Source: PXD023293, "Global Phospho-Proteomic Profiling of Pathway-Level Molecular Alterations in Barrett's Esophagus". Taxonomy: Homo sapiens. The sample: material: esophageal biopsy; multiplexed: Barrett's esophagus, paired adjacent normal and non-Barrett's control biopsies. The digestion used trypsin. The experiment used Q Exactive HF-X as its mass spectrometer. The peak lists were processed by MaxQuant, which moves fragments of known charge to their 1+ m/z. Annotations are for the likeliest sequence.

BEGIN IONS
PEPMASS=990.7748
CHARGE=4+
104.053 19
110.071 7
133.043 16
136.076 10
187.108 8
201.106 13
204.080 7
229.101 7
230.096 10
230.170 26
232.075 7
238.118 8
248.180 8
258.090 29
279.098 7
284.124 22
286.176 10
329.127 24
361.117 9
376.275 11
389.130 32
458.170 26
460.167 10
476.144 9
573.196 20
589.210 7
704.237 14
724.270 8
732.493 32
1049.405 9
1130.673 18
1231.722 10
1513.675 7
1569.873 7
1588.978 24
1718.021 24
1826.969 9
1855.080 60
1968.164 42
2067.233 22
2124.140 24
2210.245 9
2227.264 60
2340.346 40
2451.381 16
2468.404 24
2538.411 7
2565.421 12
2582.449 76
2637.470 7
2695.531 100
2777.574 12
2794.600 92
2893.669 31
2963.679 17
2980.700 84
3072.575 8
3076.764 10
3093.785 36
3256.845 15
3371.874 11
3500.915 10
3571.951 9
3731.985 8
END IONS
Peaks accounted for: y1 +K[TMT6plex] 376.275 | y4 +RVT 732.493 | y8 1130.673 | y9 +T 1231.722 | y10 +K[TMT6plex] 1588.978 | y11 +E 1718.021 | y12 +H 1855.080 | y13 +L 1968.164 | y14 +V 2067.233 | y15 +C[Carbamidomethyl] 2227.264 | y16 +L 2340.346 | y17 +Q 2468.404 | y18 +N 2582.449 | y19 +L 2695.531 | y20 +V 2794.600 | y21 +V 2893.669 | y22 +S 2980.700 | y23 +L 3093.785 | y24 +Y 3256.845 | y25 +D 3371.874 | y26 +E 3500.915 | y27 +A 3571.951 | y28 +C[Carbamidomethyl] 3731.985 | b2 +MP 229.101 | b3 +C[Carbamidomethyl] 389.130 | b4 +A 460.167 | b5 +E 589.210 | b6 +D 704.237 | y15-NH3 2210.245 | y17-NH3 2451.381 | y18-NH3 2565.421 | y20-NH3 2777.574 | y22-NH3 2963.679 | y23-NH3 3076.764 | b9-H2O 1049.405 | a2 201.106 | internal-SV 187.108 | internal-C[Carbamidomethyl]A-CO 204.080 | internal-PC[Carbamidomethyl]-CO 230.096 | internal-C[Carbamidomethyl]A 232.075 | internal-PC[Carbamidomethyl] 258.090 | internal-DY 279.098 | internal-SVV 286.176 | internal-PC[Carbamidomethyl]A 329.127 | internal-C[Carbamidomethyl]AE 361.117 | internal-PC[Carbamidomethyl]AE 458.170 | internal-C[Carbamidomethyl]AED 476.144 | internal-PC[Carbamidomethyl]AED 573.196 | Imm-M 104.053 | Imm-H 110.071 | Imm-C(cam) 133.043 | Imm-Y 136.076 | intact tag 230.170
Peptide: MPC[Carbamidomethyl]AEDYLSVVLNQLC[Carbamidomethyl]VLHEK[TMT6plex]TPVSDRVTK[TMT6plex] (confident, 99%)
Calculated mass: 3959.0724 Da
Intensity explained: 92%
Cleavages seen: 23 of 29
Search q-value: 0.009
Protein match: Albumin (ALB, P02768)
Protein positions: 470-499
Organism: Homo sapiens
Precursor neutral mass: 3959.070 Da
Order not shown by the fragments: M1-P2, P23-D26, R27-T29